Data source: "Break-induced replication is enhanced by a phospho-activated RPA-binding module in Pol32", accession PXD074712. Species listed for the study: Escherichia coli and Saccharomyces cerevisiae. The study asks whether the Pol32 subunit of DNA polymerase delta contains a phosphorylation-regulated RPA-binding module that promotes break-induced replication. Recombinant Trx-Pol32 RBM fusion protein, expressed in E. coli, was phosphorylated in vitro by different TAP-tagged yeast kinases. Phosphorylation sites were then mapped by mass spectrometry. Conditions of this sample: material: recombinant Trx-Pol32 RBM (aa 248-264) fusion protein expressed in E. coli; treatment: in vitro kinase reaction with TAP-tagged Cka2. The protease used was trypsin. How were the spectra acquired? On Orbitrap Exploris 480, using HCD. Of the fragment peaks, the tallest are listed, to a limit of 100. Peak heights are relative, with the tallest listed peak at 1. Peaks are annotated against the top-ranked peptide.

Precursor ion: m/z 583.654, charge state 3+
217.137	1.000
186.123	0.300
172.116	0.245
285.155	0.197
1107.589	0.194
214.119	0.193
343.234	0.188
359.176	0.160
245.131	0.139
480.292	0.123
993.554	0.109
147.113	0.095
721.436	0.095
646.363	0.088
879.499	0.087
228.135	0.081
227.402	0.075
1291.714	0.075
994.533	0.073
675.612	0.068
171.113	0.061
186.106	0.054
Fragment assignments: y1 147.113; int(VA) 171.113; int(NV-CO) 186.123; int(NV) 214.119; a2 217.137; int(IN) 228.135; b2 245.131; int(NVA) 285.155; y3 343.234; b3 359.176; y4 480.292; y12²⁺ 646.363; y6 721.436; y8 879.499; y9 993.554; y10 1107.589; y12 1291.714
Proposed sequence: MINVALNNGTLQHPVK, confident
Calculated mass: 1747.9403 Da; Matched intensity: 86%; Bond coverage: 10 of 15; Species: Escherichia coli; Residues the ladder does not order: M1-I2, A5-L6, G9-T10, L11-Q12, P14-V15